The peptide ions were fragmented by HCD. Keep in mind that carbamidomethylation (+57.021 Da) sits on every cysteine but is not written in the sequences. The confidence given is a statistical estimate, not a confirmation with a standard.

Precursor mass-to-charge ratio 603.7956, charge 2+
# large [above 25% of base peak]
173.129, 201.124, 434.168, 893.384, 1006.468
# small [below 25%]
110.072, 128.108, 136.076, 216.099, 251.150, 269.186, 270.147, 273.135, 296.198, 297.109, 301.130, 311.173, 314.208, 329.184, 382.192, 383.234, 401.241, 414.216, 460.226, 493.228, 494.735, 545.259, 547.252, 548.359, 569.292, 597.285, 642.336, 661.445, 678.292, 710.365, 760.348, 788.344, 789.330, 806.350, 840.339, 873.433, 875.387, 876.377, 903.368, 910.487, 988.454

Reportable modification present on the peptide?
No, there is none to report.

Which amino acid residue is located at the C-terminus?
D, that is, aspartate.

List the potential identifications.
SLLSQMLHYD
Match confidence: confident, 99%

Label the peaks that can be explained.
173.13 is a2, 201.12 is b2, 893.38 is y7, 434.17 is y3, 1006.47 is y8, 678.29 is y5, 314.21 is b3, 547.25 is y4, 297.11 is y2, 789.33 is y6-NH3, 301.13 is HY internal, 806.35 is y6, 251.15 is LH internal, 136.08 is imm Y, 382.19 is MLH internal, 110.07 is imm H, 988.45 is y8-H2O, 401.24 is b4, 788.34 is y6-H2O, 414.22 is LHY internal, 642.34 is b6-H2O, 910.49 is b8, 329.18 is LSQ internal, 273.14 is HY-CO internal, 296.20 is b3-H2O, 545.26 is MLHY internal, 216.10 is SQ internal, 494.74 is y8-H2O(2+), 460.23 is LSQM internal, 311.17 is LSQ-H2O internal, 383.23 is b4-H2O

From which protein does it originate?
Cyclin-dependent kinase 2 (CDK2, P24941), residues 261 to 270.